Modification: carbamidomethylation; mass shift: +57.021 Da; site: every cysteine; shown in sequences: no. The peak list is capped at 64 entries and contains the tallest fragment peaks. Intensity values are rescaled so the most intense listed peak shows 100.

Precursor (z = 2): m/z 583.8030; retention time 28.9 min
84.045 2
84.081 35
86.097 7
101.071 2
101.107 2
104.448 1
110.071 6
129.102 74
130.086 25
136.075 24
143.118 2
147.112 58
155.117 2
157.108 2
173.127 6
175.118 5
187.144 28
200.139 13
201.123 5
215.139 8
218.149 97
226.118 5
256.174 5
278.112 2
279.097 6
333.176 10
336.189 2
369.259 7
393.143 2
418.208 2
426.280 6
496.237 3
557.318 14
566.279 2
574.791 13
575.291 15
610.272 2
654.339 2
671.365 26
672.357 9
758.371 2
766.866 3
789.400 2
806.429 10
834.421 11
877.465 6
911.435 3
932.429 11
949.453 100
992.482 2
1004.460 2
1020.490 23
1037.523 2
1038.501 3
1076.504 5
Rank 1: RVLGMNYDAK [very strong]
Mods: none | Chemical formula: C50H83N15O15S | Precursor error: +0.1 ppm | Matched intensity: 84% | Bonds covered: 8 of 9 | Protein's organism: Nasonia vitripennis | Measured neutral mass: 1165.591 Da | Order taken from the database: R1-V2
Fragment ions:
  949.45 b8
  218.15 y2
  129.10 y1-H2O
  147.11 y1
  84.08 immonium K-NH3
  671.37 b6
  130.09 y1-NH3
  136.08 immonium Y
  1020.49 b9
  575.29 prec-NH3^2
  557.32 b5
  200.14 y2-H2O
  574.79 prec-H2O^2
  834.42 b7
  932.43 b8-NH3
  806.43 a7
  333.18 y3
  369.26 b3
  86.10 immonium L/I
  279.10 int YD
  426.28 b4
  256.17 b2
  201.12 y2-NH3
  911.44 y8
  496.24 y4
  992.48 y9-H2O
  336.19 b6^2
  654.34 b6-NH3
  101.11 immonium K
  278.11 int NY

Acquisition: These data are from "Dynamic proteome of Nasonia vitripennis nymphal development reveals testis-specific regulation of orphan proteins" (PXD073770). Organism(s): Nasonia vitripennis. Protein cleavage by trypsin. Mass spectrometer: Q Exactive HF.